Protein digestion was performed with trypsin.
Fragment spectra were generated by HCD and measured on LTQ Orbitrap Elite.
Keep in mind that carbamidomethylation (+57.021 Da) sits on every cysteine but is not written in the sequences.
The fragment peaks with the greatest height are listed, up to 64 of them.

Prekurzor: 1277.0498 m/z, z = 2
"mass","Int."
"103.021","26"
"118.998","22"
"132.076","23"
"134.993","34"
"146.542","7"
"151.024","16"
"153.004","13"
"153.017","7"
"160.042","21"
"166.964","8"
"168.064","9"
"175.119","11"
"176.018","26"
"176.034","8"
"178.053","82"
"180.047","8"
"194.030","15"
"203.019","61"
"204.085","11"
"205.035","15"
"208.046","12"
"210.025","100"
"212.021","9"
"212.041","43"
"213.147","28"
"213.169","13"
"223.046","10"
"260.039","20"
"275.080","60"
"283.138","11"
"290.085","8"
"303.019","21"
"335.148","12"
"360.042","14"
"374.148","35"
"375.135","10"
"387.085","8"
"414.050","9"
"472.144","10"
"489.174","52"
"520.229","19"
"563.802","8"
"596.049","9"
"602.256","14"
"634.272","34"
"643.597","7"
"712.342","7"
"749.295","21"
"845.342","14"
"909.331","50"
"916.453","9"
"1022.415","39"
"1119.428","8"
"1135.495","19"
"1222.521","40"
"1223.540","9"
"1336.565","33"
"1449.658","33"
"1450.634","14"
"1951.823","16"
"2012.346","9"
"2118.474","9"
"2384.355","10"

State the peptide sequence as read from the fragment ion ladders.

The precursor, m/z 1277.0498 with charge state 2+, has neutral mass 2552.085 Da.

The y ladder begins at 19.018 (water plus a proton) and is read from the C-terminus:
y1 175.119: +156.101 = R
y2 335.148: +160.029 = C(+57.02)
y4 520.229: +185.081 = a gap (could be A + N, or G + Q, in either order)
y5 634.272: +114.043 = N
y6 749.295: +115.023 = D
y7 909.331: +160.036 = C(+57.02)
y8 1022.415: +113.084 = L/I
y9 1135.495: +113.080 = L/I
y10 1222.521: +87.026 = S
y11 1336.565: +114.044 = N
y12 1449.658: +113.093 = L/I
y(n) 1951.823: +502.165 = an open gap
MH+ - last y ion: 601.27 = an open gap

b series, reading in from the N-terminus, initial value a proton (1.007):
b2 275.080: +274.073 = a gap (could be C(+57.02) + N, in either order)
b3 374.148: +99.068 = V
b4 489.174: +115.026 = D
b5 602.256: +113.082 = L/I
b7 845.342: +243.086 = a gap (could be D + Q, or E + N, or G + W, in either order)

b 845.342 plus y 1449.658 differs from the neutral mass plus two protons by 259.10 = a gap (could be C(+57.02) + V, or M + Q, in either order)

What the steps support is [gap 274.073]VDL[gap 243.086][gap 259.10]LNSLLCDN[gap 185.081]CR; they leave the rest open. Any L could be I.

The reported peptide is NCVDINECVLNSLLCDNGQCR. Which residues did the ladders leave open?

NC[+57.0215] weighs 274.074, for the gap of 274.073.
NE weighs 243.086, for the gap of 243.086.
C[+57.0215]V weighs 259.099, for the gap of 259.10.
GQ weighs 185.080, for the gap of 185.081.
Peptide mass: 2552.088 Da (calculated).

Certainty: confident, 99%
Labelled peaks:
y(1)+ +R	175.119
y(2)+ +C	335.148
y(4)+ +GQ	520.229
y(5)+ +N	634.272
y(6)+ +D	749.295
y(7)+ +C	909.331
y(8)+ +L	1022.415
y(9)+ +L	1135.495
y(10)+ +S	1222.521
y(11)+ +N	1336.565
y(12)+ +L	1449.658
y(16)+	1951.823
b(2)+ +NC	275.080
b(3)+ +V	374.148
b(4)+ +D	489.174
b(5)+ +I	602.256
b(7)+ +NE	845.342
b(4)-NH3+	472.144